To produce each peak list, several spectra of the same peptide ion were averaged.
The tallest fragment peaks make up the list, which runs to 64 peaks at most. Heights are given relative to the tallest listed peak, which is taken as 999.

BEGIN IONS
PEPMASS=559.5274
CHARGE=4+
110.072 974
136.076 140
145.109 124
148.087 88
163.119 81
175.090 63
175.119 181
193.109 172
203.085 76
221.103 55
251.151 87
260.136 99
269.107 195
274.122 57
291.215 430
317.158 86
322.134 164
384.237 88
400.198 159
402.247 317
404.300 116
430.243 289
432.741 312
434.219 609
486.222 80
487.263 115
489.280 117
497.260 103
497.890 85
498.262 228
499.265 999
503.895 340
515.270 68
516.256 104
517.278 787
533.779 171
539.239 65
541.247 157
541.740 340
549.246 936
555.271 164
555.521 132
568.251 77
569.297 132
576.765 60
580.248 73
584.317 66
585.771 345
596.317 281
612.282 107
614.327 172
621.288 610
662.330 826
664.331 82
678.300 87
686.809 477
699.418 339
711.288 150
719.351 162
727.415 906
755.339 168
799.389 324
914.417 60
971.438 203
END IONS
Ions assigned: 499.265 = b4-NH3 | 110.072 = immonium H | 549.246 = y4 | 662.330 = y5 | 621.288 = y11++ | 434.219 = y3 | 686.809 = y12++ | 585.771 = y10++ | 503.895 = y13+++ | 541.740 = y9-NH3++ | 799.389 = y6 | 596.317 = b5-NH3 | 971.438 = y8 | 269.107 = internal HM | 175.119 = y1 | 755.339 = y13++ | 555.271 = prec-NH3++++ | 400.198 = y6++ | 541.247 = y9-H2O++ | 555.521 = prec-NH3++++ isotope | 145.109 = intact tag | 612.282 = y11-H2O++ | 678.300 = y12-NH3++ | 251.151 = internal IH | 486.222 = y8++ | 203.085 = internal MA | 175.090 = internal MA-CO | 914.417 = y7 | 576.765 = y10-H2O++ | 274.122 = internal MAA
Top hit: (+144.10)-NGLSPIHMAAQGDHLDC(+57.02)VR [firm]
Modifications: an iTRAQ 4-plex tag on the N-terminus and carbamidomethylation on C17
Bonds covered: 11 of 18
Residues the ladder does not order: N1-I6, A10-Q11, C17-V18

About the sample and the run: Species sampled: Plasmodium falciparum. Tandem mass spectra were obtained by HCD.